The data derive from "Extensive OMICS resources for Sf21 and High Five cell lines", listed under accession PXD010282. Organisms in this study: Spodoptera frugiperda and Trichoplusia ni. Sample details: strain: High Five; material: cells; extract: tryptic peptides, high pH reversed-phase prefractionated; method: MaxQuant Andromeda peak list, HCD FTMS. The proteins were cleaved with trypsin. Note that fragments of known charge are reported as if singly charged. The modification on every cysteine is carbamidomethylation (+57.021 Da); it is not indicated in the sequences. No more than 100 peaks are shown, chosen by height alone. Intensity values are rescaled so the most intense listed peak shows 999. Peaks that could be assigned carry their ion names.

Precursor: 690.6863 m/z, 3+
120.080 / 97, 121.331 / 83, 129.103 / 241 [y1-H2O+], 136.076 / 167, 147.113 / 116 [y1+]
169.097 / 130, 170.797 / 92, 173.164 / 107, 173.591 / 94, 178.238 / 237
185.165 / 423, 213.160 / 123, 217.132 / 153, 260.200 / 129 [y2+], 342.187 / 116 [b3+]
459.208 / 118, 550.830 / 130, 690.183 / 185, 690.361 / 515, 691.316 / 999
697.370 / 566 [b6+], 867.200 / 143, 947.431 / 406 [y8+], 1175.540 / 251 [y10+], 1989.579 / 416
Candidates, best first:
1. MPIIQNVVDLDDNDVELK [0.90]
Mods: none
Calculated monoisotopic mass: 2069.0351 Da
Share of listed intensity explained: 30%
Bond coverage: 6 of 17
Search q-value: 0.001
Organism: Trichoplusia ni
Residues whose order the peaks leave open: M1-I3, I4-N6, D9-L10, D11-E16